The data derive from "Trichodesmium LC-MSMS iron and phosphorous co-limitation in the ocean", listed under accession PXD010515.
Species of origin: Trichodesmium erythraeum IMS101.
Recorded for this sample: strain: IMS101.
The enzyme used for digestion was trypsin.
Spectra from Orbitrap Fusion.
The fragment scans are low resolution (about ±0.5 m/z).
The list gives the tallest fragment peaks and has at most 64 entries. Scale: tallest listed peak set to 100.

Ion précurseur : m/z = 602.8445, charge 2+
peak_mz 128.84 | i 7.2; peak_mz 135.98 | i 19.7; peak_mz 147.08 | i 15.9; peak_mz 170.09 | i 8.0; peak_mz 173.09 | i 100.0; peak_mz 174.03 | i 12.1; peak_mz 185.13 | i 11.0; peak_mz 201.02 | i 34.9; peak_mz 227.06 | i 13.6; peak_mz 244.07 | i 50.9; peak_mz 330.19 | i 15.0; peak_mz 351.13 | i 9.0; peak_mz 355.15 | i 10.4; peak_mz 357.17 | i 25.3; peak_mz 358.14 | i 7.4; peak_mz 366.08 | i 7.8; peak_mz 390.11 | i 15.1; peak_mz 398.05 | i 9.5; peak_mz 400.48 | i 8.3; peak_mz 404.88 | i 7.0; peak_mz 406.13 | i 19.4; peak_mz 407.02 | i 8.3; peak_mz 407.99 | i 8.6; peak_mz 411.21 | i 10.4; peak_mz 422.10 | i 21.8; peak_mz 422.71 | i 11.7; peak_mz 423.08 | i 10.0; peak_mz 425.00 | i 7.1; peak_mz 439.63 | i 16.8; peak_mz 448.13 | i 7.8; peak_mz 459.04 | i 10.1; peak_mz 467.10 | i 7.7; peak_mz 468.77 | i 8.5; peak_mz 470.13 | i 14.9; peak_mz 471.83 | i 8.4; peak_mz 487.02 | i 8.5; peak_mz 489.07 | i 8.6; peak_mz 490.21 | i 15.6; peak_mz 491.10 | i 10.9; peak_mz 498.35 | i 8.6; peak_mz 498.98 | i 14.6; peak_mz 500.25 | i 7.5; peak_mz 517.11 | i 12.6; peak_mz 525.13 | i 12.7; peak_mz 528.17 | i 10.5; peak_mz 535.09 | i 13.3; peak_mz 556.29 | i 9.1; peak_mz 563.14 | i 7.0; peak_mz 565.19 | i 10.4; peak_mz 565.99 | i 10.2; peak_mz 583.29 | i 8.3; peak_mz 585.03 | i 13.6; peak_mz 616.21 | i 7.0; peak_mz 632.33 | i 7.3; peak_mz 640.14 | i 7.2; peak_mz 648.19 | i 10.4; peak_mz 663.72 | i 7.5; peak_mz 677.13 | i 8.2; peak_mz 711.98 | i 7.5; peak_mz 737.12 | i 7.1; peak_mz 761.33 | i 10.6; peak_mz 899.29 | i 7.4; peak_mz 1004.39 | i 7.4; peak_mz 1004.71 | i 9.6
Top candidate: SLEEYLILPK - 99%
Molecular formula: C57H93N11O17
Monoisotopic mass: 1203.6751 Da
Share of listed intensity explained: 39%
Bonds covered: 8 of 9
Source protein: DegT/DnrJ/EryC1/StrS aminotransferase (Tery_2261, Q112T5)
Labelled peaks:
ion	m/z
y1	147.08
y2	244.07
y3	357.17
y4	470.13
y5	583.29
y8	1004.39
b2	201.02
b3	330.19
b4	459.04
y2-NH3	227.06
a2	173.09
immonium Y	135.98
y3+i	358.14